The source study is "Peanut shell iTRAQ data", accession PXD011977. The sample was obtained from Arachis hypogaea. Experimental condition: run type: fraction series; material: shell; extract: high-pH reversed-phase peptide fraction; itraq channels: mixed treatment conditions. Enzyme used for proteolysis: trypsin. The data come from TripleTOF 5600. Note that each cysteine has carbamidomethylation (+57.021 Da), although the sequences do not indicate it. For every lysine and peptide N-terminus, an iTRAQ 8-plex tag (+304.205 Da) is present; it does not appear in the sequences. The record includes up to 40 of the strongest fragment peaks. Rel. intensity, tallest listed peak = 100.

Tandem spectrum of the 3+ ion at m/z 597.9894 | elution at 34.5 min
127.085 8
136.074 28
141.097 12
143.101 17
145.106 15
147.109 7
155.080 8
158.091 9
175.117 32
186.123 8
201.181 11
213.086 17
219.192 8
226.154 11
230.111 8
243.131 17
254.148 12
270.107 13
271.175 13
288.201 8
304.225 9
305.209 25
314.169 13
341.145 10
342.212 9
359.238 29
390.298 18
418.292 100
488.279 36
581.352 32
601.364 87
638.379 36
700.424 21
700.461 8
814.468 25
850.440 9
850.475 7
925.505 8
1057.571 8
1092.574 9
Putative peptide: IYGPDQNVLEALR
Certainty: 99%
Modified residues: only the fixed ones; Elemental formula: C73[13C]7H130N21[15N]O24; Theoretical neutral mass: 1790.9834 Da; Precursor error: -20.6 ppm; Share of listed intensity explained: 82%; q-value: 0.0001; Protein match: glucan endo-1,3-beta-D-glucosidase (Ahy_B06g080309, A0A444YHM1); Residues: 66-78; Protein's organism: Arachis hypogaea; Order taken from the database: none
Ions assigned: internal-GP-CO at 127.085, imm(Y) at 136.074, internal-GP at 155.080, y_1-NH3+ at 158.091, y_1+ at 175.117, internal-PD at 213.086, internal-LE at 243.131, internal-GPD at 270.107, y_2-NH3+ at 271.175, y_2+ at 288.201, cleaved tag at 305.209, internal-LEA at 314.169, internal-PDQ at 341.145, y_3-NH3+ at 342.212, y_3+ at 359.238, a_1+ at 390.298, b_1+ at 418.292, y_4+ at 488.279, b_2+ at 581.352, y_5+ at 601.364, b_3+ at 638.379, y_6+ at 700.424, y_7+ at 814.468, b_5+ at 850.475, y_8-NH3+ at 925.505, y_9+ at 1057.571, b_7+ at 1092.574